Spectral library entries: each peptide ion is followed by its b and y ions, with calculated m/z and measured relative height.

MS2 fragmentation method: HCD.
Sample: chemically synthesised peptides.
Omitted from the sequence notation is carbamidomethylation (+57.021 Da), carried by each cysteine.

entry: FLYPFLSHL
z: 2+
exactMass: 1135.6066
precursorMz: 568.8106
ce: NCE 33
mass: [132.10, 261.16, 269.16, 356.19, 357.20, 424.22, 438.73, 469.28, 521.28, 616.35, 713.40, 876.46, 989.55]
intensity: [2, 81, 45, 39, 52, 3, 9, 21, 3, 26, 100, 41, 3]
annotation: ["y1+", "b2+", "y2+", "y3+", "y6++", "b3+", "y7++", "y4+", "b4+", "y5+", "y6+", "y7+", "y8+"]

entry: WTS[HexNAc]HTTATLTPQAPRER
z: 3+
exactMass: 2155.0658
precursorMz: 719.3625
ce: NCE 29
mass: [175.12, 288.13, 427.24, 477.76, 557.32, 584.83, 620.34, 670.87, 721.39, 789.92, 853.46, 934.98]
intensity: [14, 12, 10, 12, 4, 15, 23, 52, 100, 38, 10, 10]
annotation: ["y1+", "b2+", "y7++", "y8++", "y4+", "y10++", "y11++", "y12++", "y13++", "y14++", "y7+", "y15++"]

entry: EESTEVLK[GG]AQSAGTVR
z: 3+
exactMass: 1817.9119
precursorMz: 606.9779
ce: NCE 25
mass: [175.12, 259.09, 274.19, 295.67, 346.12, 359.70, 375.24, 395.21, 432.26, 447.17, 503.29, 515.76, 516.28, 572.83, 576.21, 590.33, 622.36, 675.28, 686.88, 718.38, 737.40, 780.92, 788.37, 789.42, 1031.56, 1144.64]
intensity: [7, 18, 2, 3, 5, 3, 3, 6, 45, 2, 36, 3, 49, 49, 3, 100, 34, 7, 14, 46, 10, 35, 5, 54, 12, 4]
annotation: ["y1+", "b2+", "y2+", "y6++", "b3+", "y7++", "y3+", "y8++", "y4+", "b4+", "y5+", "b8++", "y9++", "y10++", "b5+", "y6+", "y11++", "b6+", "y12++", "y7+", "y13++", "y14++", "b7+", "y8+", "y9+", "y10+"]

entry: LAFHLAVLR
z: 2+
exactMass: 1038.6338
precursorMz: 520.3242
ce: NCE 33
mass: [175.12, 185.13, 288.20, 354.73, 387.27, 428.26, 458.31, 463.78, 469.26, 571.39, 582.34, 653.38, 708.45, 752.45, 855.52, 926.56]
intensity: [42, 22, 9, 96, 11, 57, 71, 26, 19, 100, 9, 7, 62, 4, 31, 9]
annotation: ["y1+", "b2+", "y2+", "y6++", "y3+", "y7++", "y4+", "y8++", "b4+", "y5+", "b5+", "b6+", "y6+", "b7+", "y7+", "y8+"]

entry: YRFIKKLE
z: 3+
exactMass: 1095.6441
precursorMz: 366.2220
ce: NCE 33
mass: [148.06, 261.14, 320.17, 389.24, 418.76, 467.24, 467.30, 475.30, 517.33, 580.32, 708.42, 836.51]
intensity: [38, 7, 100, 31, 13, 57, 6, 16, 29, 27, 46, 7]
annotation: ["y1+", "y2+", "b2+", "y3+", "b6++", "b3+", "y7++", "b7++", "y4+", "b4+", "b5+", "b6+"]

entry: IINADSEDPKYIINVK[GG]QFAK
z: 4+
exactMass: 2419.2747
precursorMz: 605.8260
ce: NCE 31
mass: [147.11, 183.11, 218.15, 227.18, 341.22, 365.22, 417.75, 474.77, 493.28, 531.31, 623.80, 735.41, 781.96, 834.48, 839.47, 947.51, 948.53, 1005.02, 1040.54, 1061.61]
intensity: [60, 39, 21, 87, 13, 26, 15, 19, 53, 15, 16, 78, 100, 54, 21, 55, 94, 71, 59, 38]
annotation: ["y1+", "y3++", "y2+", "b2+", "b3+", "y3+", "y6++", "y7++", "y4+", "y8++", "b11++", "y5+", "y12++", "y6+", "y13++", "y15++", "y7+", "y16++", "y17++", "y8+"]

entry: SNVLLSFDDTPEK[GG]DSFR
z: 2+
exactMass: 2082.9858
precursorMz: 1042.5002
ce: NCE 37
mass: [175.12, 202.08, 301.15, 322.19, 409.22, 414.23, 524.25, 766.38, 895.43, 992.48, 1093.53, 1208.55, 1323.58, 1470.65, 1557.68, 1670.77]
intensity: [10, 100, 84, 3, 32, 12, 7, 14, 3, 37, 39, 19, 14, 13, 27, 9]
annotation: ["y1+", "b2+", "b3+", "y2+", "y3+", "b4+", "y4+", "y5+", "y6+", "y7+", "y8+", "y9+", "y10+", "y11+", "y12+", "y13+"]

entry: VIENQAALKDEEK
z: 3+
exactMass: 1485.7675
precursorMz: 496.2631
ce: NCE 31
mass: [147.11, 213.16, 276.16, 342.20, 381.21, 405.20, 416.72, 452.24, 516.27, 520.22, 573.29, 584.30, 606.32, 637.81, 648.32, 694.36, 761.40, 832.44, 903.48, 1031.54, 1145.58]
intensity: [23, 31, 11, 1, 2, 12, 3, 3, 7, 19, 33, 1, 2, 100, 20, 40, 20, 30, 28, 5, 3]
annotation: ["y1+", "b2+", "y2+", "b3+", "y6++", "y3+", "y7++", "y8++", "y9++", "y4+", "y10++", "b5+", "b11++", "y11++", "y5+", "y12++", "y6+", "y7+", "y8+", "y9+", "y10+"]

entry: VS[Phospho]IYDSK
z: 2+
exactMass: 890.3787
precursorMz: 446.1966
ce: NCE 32
mass: [147.11, 234.14, 267.07, 349.17, 512.24, 625.32, 792.32]
intensity: [16, 100, 5, 36, 47, 11, 5]
annotation: ["y1+", "y2+", "b2+", "y3+", "y4+", "y5+", "y6+"]

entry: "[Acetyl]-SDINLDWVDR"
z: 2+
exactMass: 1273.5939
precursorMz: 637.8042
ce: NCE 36
mass: [175.12, 245.08, 290.15, 358.16, 389.21, 472.20, 575.29, 585.29, 690.32, 803.40, 917.45, 1030.53]
intensity: [59, 5, 22, 31, 22, 6, 90, 6, 70, 45, 100, 6]
annotation: ["y1+", "b2+", "y2+", "b3+", "y3+", "b4+", "y4+", "b5+", "y5+", "y6+", "y7+", "y8+"]